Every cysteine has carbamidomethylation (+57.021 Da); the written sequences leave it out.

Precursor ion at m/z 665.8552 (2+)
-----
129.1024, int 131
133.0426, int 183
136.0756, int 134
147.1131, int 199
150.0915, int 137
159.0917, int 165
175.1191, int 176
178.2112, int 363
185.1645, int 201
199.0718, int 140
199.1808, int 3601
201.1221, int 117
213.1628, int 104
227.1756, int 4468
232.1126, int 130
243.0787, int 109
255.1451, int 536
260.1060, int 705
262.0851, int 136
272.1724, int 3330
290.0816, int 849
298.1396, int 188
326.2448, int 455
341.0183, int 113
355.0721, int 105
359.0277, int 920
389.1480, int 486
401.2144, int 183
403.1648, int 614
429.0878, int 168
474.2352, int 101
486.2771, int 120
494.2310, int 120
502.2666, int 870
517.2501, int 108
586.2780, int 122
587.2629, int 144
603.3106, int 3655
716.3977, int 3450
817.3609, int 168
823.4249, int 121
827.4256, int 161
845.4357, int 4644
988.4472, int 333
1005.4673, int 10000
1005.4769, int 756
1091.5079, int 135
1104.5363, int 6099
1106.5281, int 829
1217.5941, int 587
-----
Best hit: LLVCEITTEPR
Match probability: 99%
Theoretical neutral mass: 1329.6962 Da
Precursor error: -0.3 ppm
Explained intensity: 88%
Source protein: Nucleolar complex protein 4 homolog B (LOC113494624, A0A7E5VKM4)
Residues: 206-216
Order not fixed by the main ion series: none
Identified fragments: y1 175.1191, y2 272.1724, y3 401.2144, y4 502.2666, y5 603.3106, y6 716.3977, y7 845.4357, y8 1005.4673, y9 1104.5363, b2 227.1756, b3 326.2448, b4 486.2771, y2-NH3 255.1451, y5-NH3 586.2780, y7-H2O 827.4256, y8-NH3 988.4472, y8-H2O++ 494.2310, a2 199.1808, internal VC-CO 232.1126, internal VC 260.1060, internal CE-CO 262.0851, internal CE 290.0816, internal VCE 389.1480, internal CEI 403.1648, imm C(cam) 133.0426

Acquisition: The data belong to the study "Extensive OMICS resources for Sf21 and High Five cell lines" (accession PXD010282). The study covers Spodoptera frugiperda and Trichoplusia ni. Conditions of this sample: strain: High Five; material: cells; extract: tryptic peptides, high pH reversed-phase prefractionated; method: MaxQuant Andromeda peak list, HCD FTMS. Proteolytic enzyme: trypsin. Multiply charged fragments may be listed at their singly charged m/z, since the data were charge-deconvoluted.